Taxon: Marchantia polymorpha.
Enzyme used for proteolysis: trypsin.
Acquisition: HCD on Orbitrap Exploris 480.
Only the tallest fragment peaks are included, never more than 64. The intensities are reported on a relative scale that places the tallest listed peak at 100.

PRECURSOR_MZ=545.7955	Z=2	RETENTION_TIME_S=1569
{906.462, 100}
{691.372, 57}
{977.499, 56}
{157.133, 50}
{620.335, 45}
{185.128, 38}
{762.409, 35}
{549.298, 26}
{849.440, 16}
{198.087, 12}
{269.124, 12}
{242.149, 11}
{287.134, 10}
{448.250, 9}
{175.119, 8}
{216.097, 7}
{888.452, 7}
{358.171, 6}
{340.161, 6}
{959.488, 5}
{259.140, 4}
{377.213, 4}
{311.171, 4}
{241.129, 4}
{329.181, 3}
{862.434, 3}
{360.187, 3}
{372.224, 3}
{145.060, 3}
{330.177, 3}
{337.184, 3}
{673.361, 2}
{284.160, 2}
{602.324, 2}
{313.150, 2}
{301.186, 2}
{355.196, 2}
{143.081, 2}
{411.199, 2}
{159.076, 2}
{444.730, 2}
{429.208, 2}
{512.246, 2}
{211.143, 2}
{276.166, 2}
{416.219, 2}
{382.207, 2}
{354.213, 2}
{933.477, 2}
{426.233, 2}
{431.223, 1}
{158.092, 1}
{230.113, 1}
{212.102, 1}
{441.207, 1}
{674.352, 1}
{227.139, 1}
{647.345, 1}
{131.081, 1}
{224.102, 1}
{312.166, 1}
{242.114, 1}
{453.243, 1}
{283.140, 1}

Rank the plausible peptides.
1. IAGSAAATATTR (high, 99%)

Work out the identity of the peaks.
y(1)	175.119
y(2)	276.166
y(3)	377.213
y(4)	448.250
y(5)	549.298
y(6)	620.335
y(7)	691.372
y(8)	762.409
y(9)	849.440
y(10)	906.462
y(11)	977.499
b(2)	185.128
b(3)	242.149
b(4)	329.181
y(1)-NH3	158.092
y(2)-NH3	259.140
y(3)-NH3	360.187
y(4)-NH3	431.223
y(6)-H2O	602.324
y(7)-H2O	673.361
y(7)-H2O 2+	337.184
y(9)-H2O 2+	416.219
y(10)-H2O	888.452
y(10)-H2O 2+	444.730
y(11)-H2O	959.488
b(4)-H2O	311.171
b(5)-H2O	382.207
b(6)-H2O	453.243
a(2)	157.133
a(4)	301.186
internal SA-CO	131.081
internal AA	143.081
internal GS	145.060
internal SA	159.076
internal AGS-H2O	198.087
internal SAA-H2O	212.102
internal AGS	216.097
internal SAA	230.113
internal AGSA	287.134

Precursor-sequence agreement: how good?
The theoretical value, m/z 545.7962, yields a relative error of -1.3 ppm.

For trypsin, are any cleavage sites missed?
None present.

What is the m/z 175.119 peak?
Peak m/z 175.119 -> y(1): the last residue (R), charge 1+.